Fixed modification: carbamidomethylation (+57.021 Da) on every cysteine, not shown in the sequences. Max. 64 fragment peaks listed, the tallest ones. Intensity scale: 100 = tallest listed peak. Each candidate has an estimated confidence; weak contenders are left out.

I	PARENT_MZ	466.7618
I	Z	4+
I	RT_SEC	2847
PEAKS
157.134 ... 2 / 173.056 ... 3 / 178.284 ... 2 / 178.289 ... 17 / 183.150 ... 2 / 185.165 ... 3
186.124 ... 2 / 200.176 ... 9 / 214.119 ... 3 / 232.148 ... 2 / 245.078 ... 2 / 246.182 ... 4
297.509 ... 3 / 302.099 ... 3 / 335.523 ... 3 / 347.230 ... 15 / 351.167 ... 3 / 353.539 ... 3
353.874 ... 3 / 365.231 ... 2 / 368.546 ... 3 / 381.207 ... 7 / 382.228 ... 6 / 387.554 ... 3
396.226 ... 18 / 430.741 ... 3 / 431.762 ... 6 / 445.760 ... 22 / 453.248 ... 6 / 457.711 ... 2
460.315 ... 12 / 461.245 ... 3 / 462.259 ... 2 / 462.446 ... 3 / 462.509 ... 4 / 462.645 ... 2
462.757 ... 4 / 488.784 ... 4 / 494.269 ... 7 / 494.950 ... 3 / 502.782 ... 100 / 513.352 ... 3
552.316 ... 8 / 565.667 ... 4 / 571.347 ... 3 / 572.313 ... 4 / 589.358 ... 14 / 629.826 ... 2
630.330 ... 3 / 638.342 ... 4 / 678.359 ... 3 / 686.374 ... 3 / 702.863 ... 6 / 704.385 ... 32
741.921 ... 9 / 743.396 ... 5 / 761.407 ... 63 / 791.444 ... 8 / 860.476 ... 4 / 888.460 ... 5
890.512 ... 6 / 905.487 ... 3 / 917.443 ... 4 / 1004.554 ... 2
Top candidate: VKHPSEIVNVGDEITVK (confident, 99%)
Calculated mass: 1863.0102 Da
Mass error: +4.2 ppm
Intensity explained: 80%
Bond coverage: 11 of 16
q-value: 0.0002
Protein match: Small ribosomal subunit protein bS1 (rpsA, P0AG69)
Residues: 228-244
Neutral mass: 1863.018 Da
Assigned peaks:
y2: 246.182
y3: 347.230
y4: 460.315
y5: 589.358
y6: 704.385
y7: 761.407
y7++: 381.207
y8: 860.476
y8++: 430.741
b3: 365.231
b6: 678.359
b7: 791.444
b7++: 396.226
b8: 890.512
b8++: 445.760
b8+++: 297.509
b9: 1004.554
b9++: 502.782
b9+++: 335.523
b10++: 552.316
b10+++: 368.546
b11+++: 387.554
b12++: 638.342
b13++: 702.863
y5-H2O: 571.347
y6-H2O: 686.374
y7-H2O: 743.396
b9-NH3++: 494.269
b11-NH3++: 572.313
b12-NH3++: 629.826
a2: 200.176
precursor-H2O++++: 462.259
precursor-NH3++++: 462.509
internal GD: 173.056
internal VN-CO: 186.124
internal VN: 214.119
internal DE: 245.078
internal GDE: 302.099
precursor-NH3++++ iso1: 462.757
b12-NH3++ iso1: 630.330

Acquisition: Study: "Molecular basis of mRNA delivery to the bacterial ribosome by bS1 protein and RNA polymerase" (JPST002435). The specimen is from Escherichia coli. Sample details: fraction: peptide SEC fraction 9. Protein digestion was performed with trypsin. The mass spectrometer used was Orbitrap Fusion Lumos, with HCD as the fragmentation method.